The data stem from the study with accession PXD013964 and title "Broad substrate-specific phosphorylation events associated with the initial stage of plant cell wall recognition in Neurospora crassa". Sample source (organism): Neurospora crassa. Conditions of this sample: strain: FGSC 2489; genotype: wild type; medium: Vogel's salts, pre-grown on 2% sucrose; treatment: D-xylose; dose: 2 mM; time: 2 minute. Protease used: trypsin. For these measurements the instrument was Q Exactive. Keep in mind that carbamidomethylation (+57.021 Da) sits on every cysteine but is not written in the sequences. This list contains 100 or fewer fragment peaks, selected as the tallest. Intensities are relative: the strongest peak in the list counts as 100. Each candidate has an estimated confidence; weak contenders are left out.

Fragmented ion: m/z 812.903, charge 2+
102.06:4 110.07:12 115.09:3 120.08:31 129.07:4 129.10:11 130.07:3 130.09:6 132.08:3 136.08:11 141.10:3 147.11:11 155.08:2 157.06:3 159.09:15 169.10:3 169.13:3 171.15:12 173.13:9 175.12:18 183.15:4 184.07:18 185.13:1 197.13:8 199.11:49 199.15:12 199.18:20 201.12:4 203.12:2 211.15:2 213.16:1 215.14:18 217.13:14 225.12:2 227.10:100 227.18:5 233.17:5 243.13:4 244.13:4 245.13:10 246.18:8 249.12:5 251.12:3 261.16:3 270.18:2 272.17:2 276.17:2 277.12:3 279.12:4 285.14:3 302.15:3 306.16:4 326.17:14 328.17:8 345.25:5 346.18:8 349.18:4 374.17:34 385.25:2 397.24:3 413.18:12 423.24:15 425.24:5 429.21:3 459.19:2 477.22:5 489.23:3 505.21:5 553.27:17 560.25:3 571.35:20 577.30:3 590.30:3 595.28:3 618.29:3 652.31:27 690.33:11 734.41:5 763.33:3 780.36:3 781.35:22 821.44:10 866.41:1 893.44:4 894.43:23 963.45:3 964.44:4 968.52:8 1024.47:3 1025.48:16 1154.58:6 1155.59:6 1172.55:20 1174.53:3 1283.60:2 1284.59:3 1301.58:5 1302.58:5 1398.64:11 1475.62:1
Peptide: IIPEFMLQ(+0.98)GGDFTR
Certainty: 99%
Molecular formula: C74H113N17O22S
Intensity explained: 31%
From protein: Peptidyl-prolyl cis-trans isomerase, mitochondrial (csr-1, P10255)
Organism: Neurospora crassa
Order taken from the database: G10-D11
Marked peaks: {"175.12": "y1+ +R", "276.17": "y2+ +T", "423.24": "y3+ +F", "595.28": "y5+ +GD", "652.31": "y6+ +G", "781.35": "y7+ +Q(+0.98)", "894.43": "y8+ +L", "1025.48": "y9+ +M", "1172.55": "y10+ +F", "1301.58": "y11+ +E", "1398.64": "y12+ +P", "227.18": "b2+ +II", "763.33": "y7-H2O+", "199.18": "a2+", "374.17": "internal PEF", "505.21": "internal PEFM", "102.06": "imm(E)", "120.08": "imm(F)", "1302.58": "y11+ M+1"}